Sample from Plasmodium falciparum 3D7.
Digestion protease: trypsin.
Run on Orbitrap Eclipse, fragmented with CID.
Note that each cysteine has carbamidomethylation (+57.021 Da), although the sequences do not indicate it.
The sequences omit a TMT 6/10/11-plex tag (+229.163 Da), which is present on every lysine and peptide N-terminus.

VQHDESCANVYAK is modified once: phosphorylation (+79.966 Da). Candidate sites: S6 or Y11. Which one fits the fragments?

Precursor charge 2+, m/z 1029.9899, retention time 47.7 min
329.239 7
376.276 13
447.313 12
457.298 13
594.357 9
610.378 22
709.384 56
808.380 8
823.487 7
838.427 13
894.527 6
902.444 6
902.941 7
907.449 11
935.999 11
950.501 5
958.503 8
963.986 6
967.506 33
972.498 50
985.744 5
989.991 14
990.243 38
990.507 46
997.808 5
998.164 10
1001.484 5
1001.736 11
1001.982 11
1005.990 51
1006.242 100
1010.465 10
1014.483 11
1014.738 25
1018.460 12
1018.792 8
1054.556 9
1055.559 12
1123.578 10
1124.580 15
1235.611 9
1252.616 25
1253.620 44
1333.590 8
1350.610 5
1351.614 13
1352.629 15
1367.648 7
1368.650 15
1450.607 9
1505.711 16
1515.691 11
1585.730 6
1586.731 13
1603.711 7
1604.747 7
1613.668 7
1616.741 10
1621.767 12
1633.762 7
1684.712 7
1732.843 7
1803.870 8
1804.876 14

The answer is S6, corresponding to VQHDES[Phospho]CANVYAK. The site that agrees with y3 at 610.378, y5 at 823.487 and y7 at 1054.556 is S6 and not Y11.

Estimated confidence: secure, 99%
Identified fragments: 329.239 b1; 376.276 y1; 447.313 y2; 457.298 b2; 594.357 b3; 610.378 y3; 709.384 b4; 823.487 y5; 838.427 b5; 894.527 y6; 907.449 b6-H3PO4; 1054.556 y7; 1055.559 y7 13C; 1123.578 y8-H3PO4; 1252.616 y9-H3PO4; 1367.648 y10-H3PO4; 1585.730 b12-H3PO4